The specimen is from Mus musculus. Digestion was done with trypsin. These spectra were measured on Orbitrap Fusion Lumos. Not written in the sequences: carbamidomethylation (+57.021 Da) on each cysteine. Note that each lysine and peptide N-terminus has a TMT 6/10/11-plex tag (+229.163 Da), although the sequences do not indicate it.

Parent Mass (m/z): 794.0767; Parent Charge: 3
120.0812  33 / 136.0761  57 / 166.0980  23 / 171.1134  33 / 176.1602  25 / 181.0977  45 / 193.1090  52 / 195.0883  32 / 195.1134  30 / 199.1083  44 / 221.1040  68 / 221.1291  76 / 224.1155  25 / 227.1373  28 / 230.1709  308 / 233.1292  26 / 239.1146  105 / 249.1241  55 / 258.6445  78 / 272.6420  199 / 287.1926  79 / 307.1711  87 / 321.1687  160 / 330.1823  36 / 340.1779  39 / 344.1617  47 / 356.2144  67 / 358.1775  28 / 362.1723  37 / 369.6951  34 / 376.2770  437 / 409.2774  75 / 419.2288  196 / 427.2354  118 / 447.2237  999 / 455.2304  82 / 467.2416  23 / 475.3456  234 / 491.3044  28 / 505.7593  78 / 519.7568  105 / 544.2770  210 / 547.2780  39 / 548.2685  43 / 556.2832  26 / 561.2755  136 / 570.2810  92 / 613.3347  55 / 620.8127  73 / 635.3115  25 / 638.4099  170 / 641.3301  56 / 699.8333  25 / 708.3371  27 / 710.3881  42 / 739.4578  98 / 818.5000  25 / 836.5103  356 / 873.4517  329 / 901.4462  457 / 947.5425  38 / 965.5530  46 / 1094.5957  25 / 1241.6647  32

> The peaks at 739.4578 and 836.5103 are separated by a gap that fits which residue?
The separation is 97.0525, consistent with proline (P) at residue mass 97.0528.

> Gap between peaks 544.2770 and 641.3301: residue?
The spacing comes out at 97.0531. That corresponds to proline (P), residue mass 97.0528.

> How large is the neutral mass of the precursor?
Multiplying (m/z − 1.00728) by 3 gives a neutral mass of 2379.208 Da.

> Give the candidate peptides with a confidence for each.
- GCPPPYHTFEEPTYVK | 99%

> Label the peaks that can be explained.
b2 (447.2237), b6 (901.4462), y1 (376.2770), y5 (836.5103), a6 (873.4517), tag ion (230.1709), y2 (475.3456), b3 (544.2770), a2 (419.2288), y3 (638.4099), b8-H2O(2+) (561.2755), b7(2+) (519.7568), HT internal (239.1146), y4 (739.4578), b8(2+) (570.2810), PPPY internal (455.2304), b1 (287.1926), TF-CO internal (221.1291), HT-H2O internal (221.1040), immonium Y (136.0761), b4 (641.3301), TF internal (249.1241), a4 (613.3347), PTY-H2O internal (344.1617), y6 (965.5530), PT-H2O internal (181.0977), PT internal (199.1083), y6-H2O (947.5425), PTY internal (362.1723), immonium F (120.0812), PT-CO internal (171.1134), y8 (1241.6647), PP internal (195.1134), PPY internal (358.1775), b10(2+) (708.3371), y7 (1094.5957), y5-H2O (818.5000)